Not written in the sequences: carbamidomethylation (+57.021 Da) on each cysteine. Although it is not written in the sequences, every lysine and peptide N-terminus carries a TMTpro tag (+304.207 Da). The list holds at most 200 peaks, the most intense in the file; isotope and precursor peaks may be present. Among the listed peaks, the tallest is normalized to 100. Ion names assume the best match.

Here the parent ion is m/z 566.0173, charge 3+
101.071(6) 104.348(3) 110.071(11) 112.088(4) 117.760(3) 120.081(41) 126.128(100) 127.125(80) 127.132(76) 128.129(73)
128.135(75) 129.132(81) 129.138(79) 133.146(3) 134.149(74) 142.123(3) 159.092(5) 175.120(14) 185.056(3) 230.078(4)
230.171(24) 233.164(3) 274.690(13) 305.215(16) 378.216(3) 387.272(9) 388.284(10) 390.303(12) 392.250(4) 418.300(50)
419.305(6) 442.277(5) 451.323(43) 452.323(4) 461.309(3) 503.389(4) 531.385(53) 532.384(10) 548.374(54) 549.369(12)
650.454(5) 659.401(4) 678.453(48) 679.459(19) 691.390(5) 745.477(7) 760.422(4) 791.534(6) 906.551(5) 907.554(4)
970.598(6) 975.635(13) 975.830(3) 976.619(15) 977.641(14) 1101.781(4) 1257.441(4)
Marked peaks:
m/z 451.323: y1
m/z 548.374: y2
m/z 274.690: y2^2
m/z 418.300: b1
m/z 531.385: b2
m/z 678.453: b3
m/z 791.534: b4
m/z 659.401: y3-17
m/z 390.303: a1
m/z 503.389: a2
m/z 650.454: a3
m/z 230.078: int(DN)
m/z 101.071: imm(Q)
m/z 120.081: imm(F)
m/z 305.215: whole tag
m/z 126.128: tag reporter
m/z 127.125: tag reporter
m/z 127.132: tag reporter
m/z 128.129: tag reporter
m/z 128.135: tag reporter
m/z 129.132: tag reporter
m/z 129.138: tag reporter
m/z 133.146: tag reporter
m/z 134.149: tag reporter
m/z 419.305: b1+i
m/z 452.323: y1+i
m/z 532.384: b2+i
m/z 679.459: b3+i
Possible sequences:
1. LIFIDNQPK	very high
Calculated mass: 1695.0216 Da
Precursor mass error: +5.0 ppm
Share of listed intensity explained: 84%
Backbone bonds with an ion: 6 of 8

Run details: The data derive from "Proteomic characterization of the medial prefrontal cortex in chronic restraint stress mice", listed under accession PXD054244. The biological source of the sample is Mus musculus. Experimental condition: material: medial prefrontal cortex. The sample was digested using trypsin. Instrument: Orbitrap Fusion Lumos.